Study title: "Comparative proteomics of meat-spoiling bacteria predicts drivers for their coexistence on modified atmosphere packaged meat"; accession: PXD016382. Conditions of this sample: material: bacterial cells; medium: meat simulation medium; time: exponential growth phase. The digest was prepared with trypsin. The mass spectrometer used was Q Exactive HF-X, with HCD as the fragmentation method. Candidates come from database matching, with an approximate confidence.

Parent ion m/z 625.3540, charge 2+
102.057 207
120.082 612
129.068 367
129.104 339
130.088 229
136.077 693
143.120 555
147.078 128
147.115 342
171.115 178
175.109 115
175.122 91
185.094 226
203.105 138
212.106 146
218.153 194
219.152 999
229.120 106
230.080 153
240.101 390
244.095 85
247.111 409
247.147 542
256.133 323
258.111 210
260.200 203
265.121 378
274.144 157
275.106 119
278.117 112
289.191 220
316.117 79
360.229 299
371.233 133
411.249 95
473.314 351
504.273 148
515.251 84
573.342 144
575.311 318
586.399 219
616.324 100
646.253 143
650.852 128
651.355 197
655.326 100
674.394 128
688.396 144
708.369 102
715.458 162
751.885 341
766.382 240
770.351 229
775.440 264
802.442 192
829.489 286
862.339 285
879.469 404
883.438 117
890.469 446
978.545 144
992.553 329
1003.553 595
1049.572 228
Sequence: FVIDTTGQQLK (99%)
Elemental formula: C56H92N14O18
Calculated monoisotopic mass: 1248.6714 Da
Intensity explained: 33%
Bond coverage: 7 of 10
Neutral mass: 1248.693 Da
Stretches of unproven order: F1-V2, G7-Q9
Annotation: 120.08 -> F immonium, 129.10 -> y1-H2O, 130.09 -> y1-NH3, 147.12 -> y1, 219.15 -> a2, 247.15 -> b2, 260.20 -> y2, 360.23 -> b3, 371.23 -> y3-NH3, 573.34 -> y5, 674.39 -> y6, 775.44 -> y7, 890.47 -> y8, 1003.55 -> y9
Looks chimeric with: EQYNEILAAAK (2+, m/z 625.33): 218.15 -> y2, 258.11 -> b2, 289.19 -> y3, 473.31 -> y5, 586.40 -> y6, 829.49 -> y8, 992.55 -> y9